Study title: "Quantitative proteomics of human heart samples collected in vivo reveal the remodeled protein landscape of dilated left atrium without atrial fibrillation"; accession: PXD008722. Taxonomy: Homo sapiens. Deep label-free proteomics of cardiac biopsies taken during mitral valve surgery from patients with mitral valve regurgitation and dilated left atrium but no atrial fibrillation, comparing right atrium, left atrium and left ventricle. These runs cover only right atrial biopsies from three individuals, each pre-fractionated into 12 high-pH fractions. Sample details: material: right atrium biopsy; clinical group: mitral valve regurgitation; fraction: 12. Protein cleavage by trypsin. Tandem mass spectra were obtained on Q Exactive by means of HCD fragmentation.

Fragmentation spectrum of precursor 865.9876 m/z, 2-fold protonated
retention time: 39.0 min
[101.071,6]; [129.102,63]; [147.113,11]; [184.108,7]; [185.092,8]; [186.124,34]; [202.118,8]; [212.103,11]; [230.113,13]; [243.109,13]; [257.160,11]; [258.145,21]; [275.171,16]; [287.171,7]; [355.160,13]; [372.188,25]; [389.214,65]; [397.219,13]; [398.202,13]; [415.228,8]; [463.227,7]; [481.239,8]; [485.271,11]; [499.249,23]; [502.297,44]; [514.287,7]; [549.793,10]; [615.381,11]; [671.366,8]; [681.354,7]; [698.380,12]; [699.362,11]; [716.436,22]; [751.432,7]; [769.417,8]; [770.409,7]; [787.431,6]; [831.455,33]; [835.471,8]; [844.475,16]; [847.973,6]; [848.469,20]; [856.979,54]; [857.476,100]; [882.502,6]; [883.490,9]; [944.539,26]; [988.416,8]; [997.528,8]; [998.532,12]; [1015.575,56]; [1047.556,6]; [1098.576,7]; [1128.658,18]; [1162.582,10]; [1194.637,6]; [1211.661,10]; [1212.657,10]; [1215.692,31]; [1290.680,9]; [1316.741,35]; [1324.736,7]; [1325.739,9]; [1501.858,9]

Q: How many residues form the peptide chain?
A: Peptide length = 16 residues.

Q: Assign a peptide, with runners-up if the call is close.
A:
1. QTGKTSIAIDTIINQK - 99%

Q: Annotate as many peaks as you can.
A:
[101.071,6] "a1"; [129.102,63] "y1-H2O"; [147.113,11] "y1"; [184.108,7] "n/a"; [185.092,8] "n/a"; [186.124,34] "int(GK)"; [202.118,8] "a2"; [212.103,11] "b2-H2O"; [230.113,13] "b2"; [243.109,13] "int(NQ)"; [257.160,11] "y2-H2O"; [258.145,21] "y2-NH3"; [275.171,16] "y2"; [287.171,7] "int(TGK)"; [355.160,13] "n/a"; [372.188,25] "y3-NH3"; [389.214,65] "y3"; [397.219,13] "b4-H2O"; [398.202,13] "b4-NH3"; [415.228,8] "b4"; [463.227,7] "n/a"; [481.239,8] "n/a"; [485.271,11] "y4-NH3"; [499.249,23] "b5-NH3"; [502.297,44] "y4"; [514.287,7] "n/a"; [549.793,10] "b11-H2O(2+)"; [615.381,11] "y5"; [671.366,8] "n/a"; [681.354,7] "n/a"; [698.380,12] "b7-H2O"; [699.362,11] "b7-NH3"; [716.436,22] "y6"; [751.432,7] "y14(2+)"; [769.417,8] "b8-H2O"; [770.409,7] "b8-NH3"; [787.431,6] "b8"; [831.455,33] "y7"; [835.471,8] "n/a"; [844.475,16] "n/a"; [847.973,6] "n/a"; [848.469,20] "n/a"; [856.979,54] "precursor-H2O(2+)"; [857.476,100] "precursor-NH3(2+)"; [882.502,6] "b9-H2O"; [883.490,9] "b9-NH3"; [944.539,26] "y8"; [988.416,8] "n/a"; [997.528,8] "b10-H2O"; [998.532,12] "n/a"; [1015.575,56] "y9"; [1047.556,6] "n/a"; [1098.576,7] "b11-H2O"; [1128.658,18] "y10"; [1162.582,10] "n/a"; [1194.637,6] "n/a"; [1211.661,10] "b12-H2O"; [1212.657,10] "b12-H2O M+1"; [1215.692,31] "y11"; [1290.680,9] "n/a"; [1316.741,35] "y12"; [1324.736,7] "b13-H2O"; [1325.739,9] "b13-NH3"; [1501.858,9] "y14"

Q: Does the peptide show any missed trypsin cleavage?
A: Cleavage was missed after K4, for a total of 1.

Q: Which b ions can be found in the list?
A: b2, b4 and b8.

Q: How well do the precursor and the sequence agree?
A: The error is +1.9 ppm relative to the theoretical m/z of 865.9860.

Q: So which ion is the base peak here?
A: The signal at m/z 857.476 is annotated precursor-NH3(2+): the whole peptide after loss of ammonia.